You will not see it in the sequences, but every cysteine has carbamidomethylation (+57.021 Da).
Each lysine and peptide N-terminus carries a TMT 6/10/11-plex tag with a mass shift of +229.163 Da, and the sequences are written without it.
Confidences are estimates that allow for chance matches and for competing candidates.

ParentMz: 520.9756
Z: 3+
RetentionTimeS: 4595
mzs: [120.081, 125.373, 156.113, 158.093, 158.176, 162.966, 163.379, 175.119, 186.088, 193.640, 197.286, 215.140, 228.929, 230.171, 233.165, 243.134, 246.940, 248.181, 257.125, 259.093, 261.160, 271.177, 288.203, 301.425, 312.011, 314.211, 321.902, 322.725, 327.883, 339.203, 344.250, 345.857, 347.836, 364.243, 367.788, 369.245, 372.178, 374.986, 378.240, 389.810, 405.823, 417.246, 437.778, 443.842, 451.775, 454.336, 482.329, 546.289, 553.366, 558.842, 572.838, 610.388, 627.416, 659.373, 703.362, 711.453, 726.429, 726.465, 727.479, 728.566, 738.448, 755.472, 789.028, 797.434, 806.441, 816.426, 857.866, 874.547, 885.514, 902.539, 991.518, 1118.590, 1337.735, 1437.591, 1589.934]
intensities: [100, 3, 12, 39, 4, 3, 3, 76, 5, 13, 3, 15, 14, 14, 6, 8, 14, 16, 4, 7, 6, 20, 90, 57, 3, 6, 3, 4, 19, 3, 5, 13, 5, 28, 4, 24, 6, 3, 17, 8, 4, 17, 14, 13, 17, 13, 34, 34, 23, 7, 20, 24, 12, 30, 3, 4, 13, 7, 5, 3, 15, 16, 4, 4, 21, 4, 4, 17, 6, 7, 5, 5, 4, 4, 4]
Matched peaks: 175.12 -> y(1), 288.20 -> y(2), 417.25 -> y(3), 546.29 -> y(4), 659.37 -> y(5), 806.44 -> y(6), 991.52 -> y(8), 193.64 -> b(1)^2, 627.42 -> b(4), 314.21 -> b(4)^2, 755.47 -> b(5), 378.24 -> b(5)^2, 902.54 -> b(6), 451.78 -> b(6)^2, 572.84 -> b(8)^2, 158.09 -> y(1)-17, 271.18 -> y(2)-17, 482.33 -> b(2)-17, 553.37 -> b(3)-17, 610.39 -> b(4)-17, 738.45 -> b(5)-17, 885.51 -> b(6)-17, 727.48 -> a(5), 874.55 -> a(6), 186.09 -> internal-GQ, 215.14 -> internal-LE-28, 233.17 -> internal-FL-28, 243.13 -> internal-LE, 257.13 -> internal-AGQ, 259.09 -> internal-EE, 261.16 -> internal-FL, 372.18 -> internal-LEE, 120.08 -> F immonium, 230.17 -> cleaved tag
Proposed sequence: RLAGQFLEELR
Assignment confidence: confident, 99%
Competing matches: none in contention
Calculated mass: 1559.8987 Da; Share of listed intensity explained: 67%; Bond coverage: 9 of 10; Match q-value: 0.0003; From protein: Myelin-oligodendrocyte glycoprotein (Mog, Q61885); Position in protein: 233-243; Residues the ladder does not order: L2-A3

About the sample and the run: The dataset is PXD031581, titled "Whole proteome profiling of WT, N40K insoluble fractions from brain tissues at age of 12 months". The sample under study is from Mus musculus. Proteins were cut into peptides with trypsin. Fragmentation by HCD; spectra measured on Q Exactive HF.